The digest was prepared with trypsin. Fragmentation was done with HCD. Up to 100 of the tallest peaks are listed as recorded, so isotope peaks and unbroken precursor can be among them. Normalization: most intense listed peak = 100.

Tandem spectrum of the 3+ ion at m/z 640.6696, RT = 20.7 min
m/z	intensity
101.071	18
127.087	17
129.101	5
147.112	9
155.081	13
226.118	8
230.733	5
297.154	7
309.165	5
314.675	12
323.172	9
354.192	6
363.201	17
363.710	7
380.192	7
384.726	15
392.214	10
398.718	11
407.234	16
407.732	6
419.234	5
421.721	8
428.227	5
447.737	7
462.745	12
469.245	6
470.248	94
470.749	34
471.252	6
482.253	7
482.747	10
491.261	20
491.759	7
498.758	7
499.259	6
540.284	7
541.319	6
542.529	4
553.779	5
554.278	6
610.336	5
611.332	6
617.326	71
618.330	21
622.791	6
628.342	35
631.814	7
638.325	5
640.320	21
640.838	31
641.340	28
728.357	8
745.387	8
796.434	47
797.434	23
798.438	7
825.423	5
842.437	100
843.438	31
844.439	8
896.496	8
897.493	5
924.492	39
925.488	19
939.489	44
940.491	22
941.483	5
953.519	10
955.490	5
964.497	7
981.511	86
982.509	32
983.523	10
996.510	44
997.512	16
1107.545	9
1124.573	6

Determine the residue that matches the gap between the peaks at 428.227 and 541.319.
Here the gap is 113.092, a match for leucine or isoleucine (L/I) with its residue mass of 113.084.

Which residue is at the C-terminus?
The residue is lysine (K).

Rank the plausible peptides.
SPSRLSPAQGPPQPQSSAK
Chance of being right: 99%

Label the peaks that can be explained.
101.071 [Imm-Q], 127.087 [int GP-CO], 129.101 [y1-H2O], 147.112 [y1], 155.081 [int GP], 226.118 [int PQ], 297.154 [int PAQ], 309.165 [y6++], 314.675 [b6++], 323.172 [int PPQ], 354.192 [b7-H2O++], 363.201 [b7++], 380.192 [int QGPP], 392.214 [y4], 398.718 [b8++], 421.721 [y8++], 428.227 [b4], 462.745 [b9++], 470.248 [y9++], 470.749 [y9++ isotope], 471.252 [y9++ 2nd isotope], 482.253 [b10-H2O++], 482.747 [b10-NH3++], 491.261 [b10++], 491.759 [b10++ isotope], 498.758 [y10++], 499.259 [y10++ isotope], 541.319 [b5], 553.779 [y11-H2O++], 554.278 [y11-NH3++], 610.336 [b6-H2O], 617.326 [y6], 618.330 [y6 isotope], 628.342 [b6], 638.325 [y13-NH3++], 728.357 [y7-NH3], 745.387 [y7], 796.434 [b8], 797.434 [b8 isotope], 798.438 [b8 2nd isotope], 825.423 [y8-NH3], 842.437 [y8], 843.438 [y8 isotope], 844.439 [y8 2nd isotope], 896.496 [a9], 897.493 [a9 isotope], 924.492 [b9], 925.488 [b9 isotope], 939.489 [y9], 940.491 [y9 isotope], 953.519 [a10], 964.497 [b10-NH3], 981.511 [b10], 982.509 [b10 isotope], 996.510 [y10], 997.512 [y10 isotope], 1107.545 [y11-NH3], 1124.573 [y11]

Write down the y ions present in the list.
y1, y4, y6, y7, y8, y9, y10 and y11.

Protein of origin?
WD repeat-containing protein 91 (WDR91, A4D1P6), residues 272 to 290.